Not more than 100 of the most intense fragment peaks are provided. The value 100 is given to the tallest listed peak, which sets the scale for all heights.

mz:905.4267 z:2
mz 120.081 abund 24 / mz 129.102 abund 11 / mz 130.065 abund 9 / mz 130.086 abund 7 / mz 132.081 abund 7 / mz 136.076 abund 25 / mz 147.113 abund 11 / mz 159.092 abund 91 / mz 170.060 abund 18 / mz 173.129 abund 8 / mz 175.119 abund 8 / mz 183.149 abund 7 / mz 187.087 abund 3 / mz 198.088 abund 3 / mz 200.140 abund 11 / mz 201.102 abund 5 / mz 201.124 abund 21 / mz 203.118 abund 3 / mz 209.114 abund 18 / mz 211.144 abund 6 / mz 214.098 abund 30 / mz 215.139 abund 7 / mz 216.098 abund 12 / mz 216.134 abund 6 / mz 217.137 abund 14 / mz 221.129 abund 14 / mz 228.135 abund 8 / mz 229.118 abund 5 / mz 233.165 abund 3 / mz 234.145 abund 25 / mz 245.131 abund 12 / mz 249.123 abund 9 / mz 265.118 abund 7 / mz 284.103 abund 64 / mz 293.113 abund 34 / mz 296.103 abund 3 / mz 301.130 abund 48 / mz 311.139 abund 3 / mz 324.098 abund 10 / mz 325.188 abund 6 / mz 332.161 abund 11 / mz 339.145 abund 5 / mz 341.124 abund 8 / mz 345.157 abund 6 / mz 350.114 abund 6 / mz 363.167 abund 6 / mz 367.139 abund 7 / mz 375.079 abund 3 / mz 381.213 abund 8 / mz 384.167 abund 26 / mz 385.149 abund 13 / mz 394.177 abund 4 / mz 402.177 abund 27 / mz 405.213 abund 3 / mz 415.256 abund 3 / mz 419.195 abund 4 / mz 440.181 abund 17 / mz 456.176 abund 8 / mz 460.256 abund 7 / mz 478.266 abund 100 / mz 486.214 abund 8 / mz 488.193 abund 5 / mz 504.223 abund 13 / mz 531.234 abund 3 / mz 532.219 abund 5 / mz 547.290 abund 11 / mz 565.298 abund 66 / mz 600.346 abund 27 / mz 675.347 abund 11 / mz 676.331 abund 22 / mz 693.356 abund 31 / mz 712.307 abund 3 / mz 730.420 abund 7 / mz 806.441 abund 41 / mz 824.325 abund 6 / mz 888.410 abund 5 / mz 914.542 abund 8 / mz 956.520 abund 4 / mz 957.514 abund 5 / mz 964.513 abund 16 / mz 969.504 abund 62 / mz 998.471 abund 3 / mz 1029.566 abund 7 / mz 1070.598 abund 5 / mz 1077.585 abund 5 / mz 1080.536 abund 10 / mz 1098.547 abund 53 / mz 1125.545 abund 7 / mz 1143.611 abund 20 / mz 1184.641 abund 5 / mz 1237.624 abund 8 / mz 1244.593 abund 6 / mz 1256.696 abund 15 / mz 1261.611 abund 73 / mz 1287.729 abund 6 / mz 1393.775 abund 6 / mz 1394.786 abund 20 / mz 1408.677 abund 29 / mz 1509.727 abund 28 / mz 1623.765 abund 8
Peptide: WNTFYQ(deam)YLQSPFSK (0.99)
Mods: deamidation on Q6 | Precursor mass error: -1.2 ppm | Cleavages seen: 13 of 13 | From protein: Protein LEG1 homolog (LEG1, Q6P5S2) | Residues: 186-199 | Organism: Homo sapiens | Neutral mass: 1808.839 Da | Residues the ladder does not order: none
Peak labels:
m/z 120.081: imm(F)
m/z 129.102: y1-H2O
m/z 130.086: y1-NH3
m/z 136.076: imm(Y)
m/z 147.113: y1
m/z 159.092: imm(W)
m/z 198.088: NT-H2O internal
m/z 216.098: NT internal
m/z 216.134: y2-H2O
m/z 221.129: TF-CO internal
m/z 234.145: y2
m/z 245.131: PF internal
m/z 249.123: TF internal
m/z 265.118: YQ(deam)-CO internal
m/z 284.103: b2-NH3
m/z 293.113: YQ(deam) internal
m/z 301.130: b2
m/z 311.139: FY internal
m/z 332.161: SPF internal
m/z 345.157: NTF-H2O internal
m/z 363.167: NTF internal
m/z 381.213: y3
m/z 384.167: b3-H2O
m/z 385.149: b3-NH3
m/z 402.177: b3
m/z 405.213: YLQ internal
m/z 419.195: SPFS internal
m/z 440.181: FYQ(deam) internal
m/z 456.176: YQ(deam)Y internal
m/z 460.256: y4-H2O
m/z 478.266: y4
m/z 531.234: b4-H2O
m/z 532.219: b4-NH3
m/z 547.290: y5-H2O
m/z 565.298: y5
m/z 675.347: y6-H2O
m/z 676.331: y6-NH3
m/z 693.356: y6
m/z 712.307: b5
m/z 806.441: y7
m/z 824.325: b6-NH3
m/z 969.504: y8
m/z 1080.536: y9-H2O
m/z 1098.547: y9
m/z 1244.593: y10-NH3
m/z 1261.611: y10
m/z 1408.677: y11
m/z 1509.727: y12
m/z 1623.765: y13

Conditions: Material from Homo sapiens was analysed. Sample conditions: material: stimulated saliva; extract: LysC and trypsin digest; method: nano-LC C18 reversed phase, Q Exactive HF, top12 DDA HCD. The protein sample was treated with trypsin for digestion. Peptides were fragmented with HCD.